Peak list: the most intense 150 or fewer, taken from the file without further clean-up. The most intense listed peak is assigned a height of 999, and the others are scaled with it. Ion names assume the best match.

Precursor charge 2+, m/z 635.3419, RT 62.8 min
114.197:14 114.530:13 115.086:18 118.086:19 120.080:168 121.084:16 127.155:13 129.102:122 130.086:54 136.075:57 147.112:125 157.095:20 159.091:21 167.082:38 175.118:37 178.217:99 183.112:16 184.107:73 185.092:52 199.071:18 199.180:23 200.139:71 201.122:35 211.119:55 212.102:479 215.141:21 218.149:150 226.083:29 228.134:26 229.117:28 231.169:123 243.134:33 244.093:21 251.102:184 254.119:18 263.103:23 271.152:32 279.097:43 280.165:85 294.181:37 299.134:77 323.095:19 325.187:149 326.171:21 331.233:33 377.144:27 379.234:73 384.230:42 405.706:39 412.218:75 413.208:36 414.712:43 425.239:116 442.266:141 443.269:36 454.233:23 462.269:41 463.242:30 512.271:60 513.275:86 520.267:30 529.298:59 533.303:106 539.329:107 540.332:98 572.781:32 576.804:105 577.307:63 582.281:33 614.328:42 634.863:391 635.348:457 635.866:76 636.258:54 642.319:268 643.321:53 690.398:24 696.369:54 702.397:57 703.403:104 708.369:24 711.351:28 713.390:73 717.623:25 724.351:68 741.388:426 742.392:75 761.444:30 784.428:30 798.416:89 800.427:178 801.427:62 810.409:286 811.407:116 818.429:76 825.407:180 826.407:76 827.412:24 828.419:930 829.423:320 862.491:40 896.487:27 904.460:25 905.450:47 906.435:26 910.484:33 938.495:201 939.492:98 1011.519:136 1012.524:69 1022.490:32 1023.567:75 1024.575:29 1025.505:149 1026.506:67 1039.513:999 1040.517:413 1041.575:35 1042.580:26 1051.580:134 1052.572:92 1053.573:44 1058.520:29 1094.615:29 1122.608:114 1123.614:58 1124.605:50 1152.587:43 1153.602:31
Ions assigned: 118.086 is y_1, 157.095 is internal-SP-28, 167.082 is internal-SP-18, 184.107 is internal-PN-28, 185.092 is internal-SP, 200.139 is internal-NL-28, 201.122 is internal-EV-28, 212.102 is internal-PN, 228.134 is internal-NL, 229.117 is internal-EV, 231.169 is y_2, 243.134 is internal-LE, 271.152 is b_2, 299.134 is internal-SPN, 325.187 is internal-PNL, 384.230 is b_3, 405.706 is b_7-18^2+, 412.218 is internal-SPNL, 414.712 is b_7^2+, 425.239 is y_4-17, 442.266 is y_4, 443.269 is y_4 isotope, 454.233 is b_8-18^2+, 463.242 is b_8^2+, 512.271 is y_5-17, 513.275 is b_4, 520.267 is b_9^2+, 529.298 is y_5, 576.804 is b_10^2+, 577.307 is b_10^2+ isotope, 614.328 is a_5, 642.319 is b_5, 643.321 is b_5 isotope, 713.390 is a_6, 724.351 is b_6-17, 741.388 is b_6, 742.392 is b_6 isotope, 800.427 is a_7, 801.427 is a_7 isotope, 810.409 is b_7-18, 811.407 is b_7-18 isotope, 828.419 is b_7, 829.423 is b_7 isotope, 1011.519 is a_9, 1012.524 is a_9 isotope, 1022.490 is b_9-17, 1039.513 is b_9, 1040.517 is b_9 isotope, 1124.605 is a_10, 1152.587 is b_10
Leading candidate: NRLEEVSPNLV (confident)
Modifications: none; Chemical formula: C54H92N16O19; Theoretical neutral mass: 1268.6725 Da; Error: -2.5 ppm; Matched intensity: 56%; Precursor neutral mass: 1268.669 Da; Termini: one end was not made by the enzyme

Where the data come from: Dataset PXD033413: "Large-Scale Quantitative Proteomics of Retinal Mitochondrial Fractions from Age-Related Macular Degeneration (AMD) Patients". The sample originates from Homo sapiens. Recorded for this sample: material: retinal pigment epithelium, organelle-enriched fraction; clinical group: early AMD (Minnesota Grading System stage 2). Digested with trypsin. Instrument | Orbitrap Fusion Lumos.